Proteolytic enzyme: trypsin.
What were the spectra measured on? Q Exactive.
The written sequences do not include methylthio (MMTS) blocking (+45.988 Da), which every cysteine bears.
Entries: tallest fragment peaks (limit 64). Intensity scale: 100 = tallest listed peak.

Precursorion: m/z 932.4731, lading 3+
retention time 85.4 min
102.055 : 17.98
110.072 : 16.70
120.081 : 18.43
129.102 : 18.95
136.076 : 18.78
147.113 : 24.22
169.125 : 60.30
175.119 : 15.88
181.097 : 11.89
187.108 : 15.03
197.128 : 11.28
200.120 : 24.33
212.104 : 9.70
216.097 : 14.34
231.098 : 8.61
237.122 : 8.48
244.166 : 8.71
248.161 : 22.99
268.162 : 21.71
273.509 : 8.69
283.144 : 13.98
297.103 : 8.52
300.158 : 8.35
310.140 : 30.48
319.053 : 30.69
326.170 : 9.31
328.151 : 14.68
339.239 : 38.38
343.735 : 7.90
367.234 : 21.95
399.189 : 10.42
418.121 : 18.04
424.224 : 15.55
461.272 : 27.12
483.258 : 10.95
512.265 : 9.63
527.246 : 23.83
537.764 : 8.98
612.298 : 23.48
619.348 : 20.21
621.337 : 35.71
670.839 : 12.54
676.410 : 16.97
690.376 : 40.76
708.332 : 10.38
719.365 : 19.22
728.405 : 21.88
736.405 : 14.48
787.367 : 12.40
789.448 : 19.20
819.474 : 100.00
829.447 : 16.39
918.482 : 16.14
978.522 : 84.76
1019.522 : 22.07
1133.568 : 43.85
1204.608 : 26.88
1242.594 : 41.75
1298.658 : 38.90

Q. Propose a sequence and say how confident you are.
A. LGPVPASNIEPTEAQSANTEVTQNVTK
Confidence: firm
Other candidates: nothing close

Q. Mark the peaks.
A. 102.055 [immonium E], 129.102 [y1-H2O], 147.113 [y1], 248.161 [y2], 268.162 [b3], 310.140 [internal-EPT-H2O], 328.151 [internal-EPT], 339.239 [a4], 367.234 [b4], 399.189 [internal-PTEA], 461.272 [y4], 483.258 [internal-PASNI], 527.246 [internal-PTEAQ], 612.298 [internal-PASNIE], 690.376 [y6], 719.365 [b8-NH3], 736.405 [b8], 789.448 [y7], 918.482 [y8], 978.522 [b10], 1019.522 [y9], 1133.568 [y10], 1204.608 [y11]

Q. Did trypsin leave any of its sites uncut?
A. It has none.

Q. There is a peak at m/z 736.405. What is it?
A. The peak at m/z 736.405 comes from b8, that is, the first 8 residues (LGPVPASN), charge 1+.

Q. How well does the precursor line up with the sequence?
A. Calc. m/z 932.4734, error -0.4 ppm.

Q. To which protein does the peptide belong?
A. RNA-binding protein 26 (RBM26, A0A1D5NWP6), residues 647 to 673.